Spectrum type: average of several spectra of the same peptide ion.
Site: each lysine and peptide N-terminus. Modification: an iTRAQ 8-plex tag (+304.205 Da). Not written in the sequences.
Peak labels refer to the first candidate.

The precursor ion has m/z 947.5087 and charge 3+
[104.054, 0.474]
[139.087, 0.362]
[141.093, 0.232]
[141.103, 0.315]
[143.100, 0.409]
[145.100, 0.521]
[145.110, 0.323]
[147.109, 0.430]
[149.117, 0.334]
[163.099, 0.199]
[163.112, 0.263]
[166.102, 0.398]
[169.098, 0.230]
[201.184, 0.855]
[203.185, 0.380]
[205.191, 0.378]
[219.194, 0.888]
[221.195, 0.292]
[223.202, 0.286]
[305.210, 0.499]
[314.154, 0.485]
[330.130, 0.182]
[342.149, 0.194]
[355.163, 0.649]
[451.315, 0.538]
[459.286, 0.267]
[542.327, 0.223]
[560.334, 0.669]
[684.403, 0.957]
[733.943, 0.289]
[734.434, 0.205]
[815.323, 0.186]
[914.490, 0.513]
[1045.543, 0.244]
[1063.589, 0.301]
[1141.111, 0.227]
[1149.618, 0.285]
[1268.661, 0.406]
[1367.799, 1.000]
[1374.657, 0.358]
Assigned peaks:
451.315	y1 +K
1367.799	y6
684.403	y6++
733.943	y7++ +V
1141.111	y15++
459.286	b2 +PG
560.334	b3 +T
914.490	b7
1045.543	b8 +M
1374.657	b11 +VDD
542.327	b3-H2O
330.130	int. VDD
355.163	int. PAAD
104.054	immonium M
305.210	tag ion
734.434	y7++ isotope
Sequence: PGTPAADMVDDVPEEEKK
Confidence: 90%
Cleavages seen: 7 of 17; Organism: Escherichia coli; Order taken from the database: P1-G2, P4-D7, V9-D11, P13-K17

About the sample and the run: Material from Escherichia coli was analysed. The spectra were recorded with HCD fragmentation.